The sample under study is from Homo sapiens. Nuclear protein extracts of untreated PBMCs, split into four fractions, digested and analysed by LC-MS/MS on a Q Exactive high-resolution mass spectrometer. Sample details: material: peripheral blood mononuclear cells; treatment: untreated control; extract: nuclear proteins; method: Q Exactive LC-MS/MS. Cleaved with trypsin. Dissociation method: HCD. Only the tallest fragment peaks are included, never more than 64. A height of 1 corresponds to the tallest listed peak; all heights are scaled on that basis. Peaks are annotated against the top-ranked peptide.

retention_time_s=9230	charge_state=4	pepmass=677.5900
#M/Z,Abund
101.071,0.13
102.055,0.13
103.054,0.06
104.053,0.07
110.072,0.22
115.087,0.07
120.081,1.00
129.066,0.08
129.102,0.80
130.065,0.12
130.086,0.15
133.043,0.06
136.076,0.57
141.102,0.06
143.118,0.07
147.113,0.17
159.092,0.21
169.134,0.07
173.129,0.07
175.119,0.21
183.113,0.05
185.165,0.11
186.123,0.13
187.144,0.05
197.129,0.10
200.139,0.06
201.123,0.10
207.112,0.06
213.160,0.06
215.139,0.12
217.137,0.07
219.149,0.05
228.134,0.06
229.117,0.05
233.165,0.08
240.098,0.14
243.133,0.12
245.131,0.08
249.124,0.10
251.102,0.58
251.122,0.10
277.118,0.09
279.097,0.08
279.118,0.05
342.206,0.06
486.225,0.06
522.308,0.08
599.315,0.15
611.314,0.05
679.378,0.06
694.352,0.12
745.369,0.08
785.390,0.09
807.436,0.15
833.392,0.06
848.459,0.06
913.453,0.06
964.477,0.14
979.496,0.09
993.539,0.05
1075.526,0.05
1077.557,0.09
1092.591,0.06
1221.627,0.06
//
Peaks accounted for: 147.11 [y1 +K], 848.46 [y8], 979.50 [y9 +M], 1092.59 [y10 +I], 1221.63 [y11 +E], 611.31 [y11^2], 279.10 [b2 +DY], 129.10 [y1-H2O], 130.09 [y1-NH3], 251.10 [a2], 101.07 [Q immonium], 102.06 [E immonium], 104.05 [M immonium], 120.08 [F immonium], 136.08 [Y immonium]
Proposed sequence: DYFEQYGKIEVIEIMTDRGSGKK as its M+1 isotope
Chance of being right: 70%
Not ruled out: DYFEQ(deam)YGKIEVIEIMTDRGSGKK (confidence 20%)
Either deamidation, or the instrument picked a heavier isotope.